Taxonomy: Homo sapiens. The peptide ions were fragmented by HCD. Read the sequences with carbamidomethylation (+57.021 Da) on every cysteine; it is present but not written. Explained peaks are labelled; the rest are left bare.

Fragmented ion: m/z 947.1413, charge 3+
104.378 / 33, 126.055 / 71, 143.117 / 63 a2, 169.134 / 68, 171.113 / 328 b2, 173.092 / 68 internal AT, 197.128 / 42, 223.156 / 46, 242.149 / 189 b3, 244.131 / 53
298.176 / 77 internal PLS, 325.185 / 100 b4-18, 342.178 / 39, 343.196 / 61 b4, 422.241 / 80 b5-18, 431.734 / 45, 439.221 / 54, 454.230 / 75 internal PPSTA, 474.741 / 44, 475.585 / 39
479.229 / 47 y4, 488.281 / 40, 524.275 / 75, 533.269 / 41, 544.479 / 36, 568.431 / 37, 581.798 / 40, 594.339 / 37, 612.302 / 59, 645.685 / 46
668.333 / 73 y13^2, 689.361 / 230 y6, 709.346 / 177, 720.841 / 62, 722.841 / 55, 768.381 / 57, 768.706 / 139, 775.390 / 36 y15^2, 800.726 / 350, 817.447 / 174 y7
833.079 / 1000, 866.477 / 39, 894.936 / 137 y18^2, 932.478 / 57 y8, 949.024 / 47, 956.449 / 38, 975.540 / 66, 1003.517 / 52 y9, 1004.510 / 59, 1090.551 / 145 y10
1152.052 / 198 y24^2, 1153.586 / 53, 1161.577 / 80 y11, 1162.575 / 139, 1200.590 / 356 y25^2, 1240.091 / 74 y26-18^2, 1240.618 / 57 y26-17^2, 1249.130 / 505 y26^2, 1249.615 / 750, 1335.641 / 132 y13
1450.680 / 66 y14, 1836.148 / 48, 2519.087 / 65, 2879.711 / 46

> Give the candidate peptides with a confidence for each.
* VAATPPPSTASAPAAVN[+0.9840]SSASADKPLSNMK: 99%

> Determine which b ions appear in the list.
b2, b3 and b4.